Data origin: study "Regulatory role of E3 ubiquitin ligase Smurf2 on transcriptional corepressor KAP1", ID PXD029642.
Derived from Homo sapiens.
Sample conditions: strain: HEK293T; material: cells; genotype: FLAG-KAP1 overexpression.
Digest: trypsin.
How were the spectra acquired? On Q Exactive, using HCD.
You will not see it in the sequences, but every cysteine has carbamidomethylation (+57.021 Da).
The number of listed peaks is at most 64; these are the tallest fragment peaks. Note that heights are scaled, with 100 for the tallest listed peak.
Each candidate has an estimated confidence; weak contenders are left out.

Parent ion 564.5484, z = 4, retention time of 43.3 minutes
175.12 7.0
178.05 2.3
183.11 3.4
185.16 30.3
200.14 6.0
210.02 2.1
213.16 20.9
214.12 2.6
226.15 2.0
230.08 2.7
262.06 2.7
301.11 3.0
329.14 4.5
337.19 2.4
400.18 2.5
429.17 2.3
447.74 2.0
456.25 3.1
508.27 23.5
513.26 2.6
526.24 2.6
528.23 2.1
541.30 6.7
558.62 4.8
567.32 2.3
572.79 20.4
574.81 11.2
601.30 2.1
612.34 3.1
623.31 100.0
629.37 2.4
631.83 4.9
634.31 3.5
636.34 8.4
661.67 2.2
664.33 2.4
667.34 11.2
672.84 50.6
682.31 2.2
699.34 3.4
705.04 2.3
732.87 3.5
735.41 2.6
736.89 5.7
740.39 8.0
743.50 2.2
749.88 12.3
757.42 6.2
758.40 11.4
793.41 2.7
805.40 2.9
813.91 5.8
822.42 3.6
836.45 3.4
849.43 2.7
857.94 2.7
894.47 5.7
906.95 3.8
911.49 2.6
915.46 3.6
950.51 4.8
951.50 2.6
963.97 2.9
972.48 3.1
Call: VLVNDAQK[Carbamyl]VTEGQQERLER (90%)
PTMs: carbamylation on K8
Elemental formula: C93H159N31O34
Monoisotopic mass: 2254.1666 Da
Precursor mass error: -0.9 ppm
Share of listed intensity explained: 74%
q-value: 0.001
Protein: Transcription intermediary factor 1-beta (TRIM28, Q13263)
Protein positions: 312-330
Species: Homo sapiens
Neutral mass: 2254.164 Da
Stretches of unproven order: V1-L2, G12-E18
Labelled peaks:
175.12 7.0 = y1
178.05 2.3 = none
183.11 3.4 = none
185.16 30.3 = a2
200.14 6.0 = none
210.02 2.1 = none
213.16 20.9 = b2
214.12 2.6 = int(VN)
226.15 2.0 = none
230.08 2.7 = int(ND)
262.06 2.7 = none
301.11 3.0 = int(NDA)
329.14 4.5 = int(VND)
337.19 2.4 = none
400.18 2.5 = int(VNDA)
429.17 2.3 = int(NDAQ)
447.74 2.0 = b8-NH3 2+
456.25 3.1 = b8 2+
508.27 23.5 = y8 2+
513.26 2.6 = none
526.24 2.6 = none
528.23 2.1 = none
541.30 6.7 = b5
558.62 4.8 = none
567.32 2.3 = none
572.79 20.4 = y9 2+
574.81 11.2 = none
601.30 2.1 = none
612.34 3.1 = b6
623.31 100.0 = y10 2+
629.37 2.4 = none
631.83 4.9 = none
634.31 3.5 = none
636.34 8.4 = none
661.67 2.2 = none
664.33 2.4 = y11-NH3 2+
667.34 11.2 = none
672.84 50.6 = y11 2+
682.31 2.2 = none
699.34 3.4 = none
705.04 2.3 = none
732.87 3.5 = none
735.41 2.6 = none
736.89 5.7 = none
740.39 8.0 = b7
743.50 2.2 = none
749.88 12.3 = y12-NH3 2+
757.42 6.2 = none
758.40 11.4 = y12 2+
793.41 2.7 = none
805.40 2.9 = none
813.91 5.8 = y13-NH3 2+
822.42 3.6 = y13 2+
836.45 3.4 = none
849.43 2.7 = y14-NH3 2+
857.94 2.7 = y14 2+
894.47 5.7 = b8-NH3
906.95 3.8 = y15-NH3 2+
911.49 2.6 = b8
915.46 3.6 = y15 2+
950.51 4.8 = none
951.50 2.6 = none
963.97 2.9 = y16-NH3 2+
972.48 3.1 = y16 2+